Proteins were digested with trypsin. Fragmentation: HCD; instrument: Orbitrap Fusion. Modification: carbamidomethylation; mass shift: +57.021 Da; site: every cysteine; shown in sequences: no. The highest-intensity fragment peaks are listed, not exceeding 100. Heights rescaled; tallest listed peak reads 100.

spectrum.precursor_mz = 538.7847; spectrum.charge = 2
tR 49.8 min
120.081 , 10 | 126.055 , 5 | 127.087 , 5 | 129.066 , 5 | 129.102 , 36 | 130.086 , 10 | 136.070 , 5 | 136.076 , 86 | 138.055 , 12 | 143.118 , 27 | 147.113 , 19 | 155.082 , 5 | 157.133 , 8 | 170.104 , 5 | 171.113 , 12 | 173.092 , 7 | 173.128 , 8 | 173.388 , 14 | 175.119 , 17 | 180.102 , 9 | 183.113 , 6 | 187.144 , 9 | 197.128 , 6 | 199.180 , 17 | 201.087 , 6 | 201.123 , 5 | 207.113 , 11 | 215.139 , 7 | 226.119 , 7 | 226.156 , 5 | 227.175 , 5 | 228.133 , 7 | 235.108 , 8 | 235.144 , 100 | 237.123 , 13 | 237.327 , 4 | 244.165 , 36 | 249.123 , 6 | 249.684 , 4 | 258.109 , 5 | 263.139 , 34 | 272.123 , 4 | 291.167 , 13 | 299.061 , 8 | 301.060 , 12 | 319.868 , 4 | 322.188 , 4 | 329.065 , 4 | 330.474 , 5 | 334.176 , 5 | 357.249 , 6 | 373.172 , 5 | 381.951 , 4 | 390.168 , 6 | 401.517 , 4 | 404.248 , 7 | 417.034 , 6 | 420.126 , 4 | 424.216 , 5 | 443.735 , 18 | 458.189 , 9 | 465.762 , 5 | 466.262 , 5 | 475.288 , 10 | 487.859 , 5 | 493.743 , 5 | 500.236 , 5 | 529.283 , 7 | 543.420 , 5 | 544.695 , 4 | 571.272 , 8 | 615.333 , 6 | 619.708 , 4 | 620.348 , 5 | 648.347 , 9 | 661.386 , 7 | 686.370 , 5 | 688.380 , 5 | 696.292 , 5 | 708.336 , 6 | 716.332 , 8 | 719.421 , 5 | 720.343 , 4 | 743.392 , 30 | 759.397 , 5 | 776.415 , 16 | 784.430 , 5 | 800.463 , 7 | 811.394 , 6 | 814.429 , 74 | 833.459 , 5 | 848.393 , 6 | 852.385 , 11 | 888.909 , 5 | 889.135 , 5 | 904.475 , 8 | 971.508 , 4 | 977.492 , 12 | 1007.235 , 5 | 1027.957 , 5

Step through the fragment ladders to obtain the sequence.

The precursor sits at m/z 538.7847 with charge 2+, so the neutral mass is 1075.555 Da.

y series, read from the C-terminus, starting from water plus a proton (19.018):
y1 147.113: +128.095 = K
y2 244.165: +97.052 = P
y3 357.249: +113.084 = L/I
y5 615.333: +258.084 = perhaps E + E
y6 686.370: +71.037 = A
y7 743.392: +57.022 = G
y8 814.429: +71.037 = A
y9 977.492: +163.063 = Y
Delta (MH+ - last y): 99.07 = V

The b-ion series, read from the N-terminus, with a start of 1.007 (one proton):
b2 263.139: +262.132 = a gap consistent with V + Y
b3 334.176: +71.037 = A

That gives VYAGA<gap 258.084>LPK; these steps do not settle the rest. Mass does not tell L from I, so L stands for either.

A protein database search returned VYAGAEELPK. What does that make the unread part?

EE weighs 258.085, for the gap of 258.084.
Its calculated mass is 1075.555 Da, and the precursor gives 1075.555.

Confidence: 99%
Interpreted peaks:
147.113  y1 +K
244.165  y2 +P
357.249  y3 +L
615.333  y5 +EE
686.370  y6 +A
743.392  y7 +G
814.429  y8 +A
977.492  y9 +Y
263.139  b2 +VY
334.176  b3 +A
129.102  y1-H2O
130.086  y1-NH3
226.156  y2-H2O
235.144  a2
258.109  internal GAE
136.076  Y immonium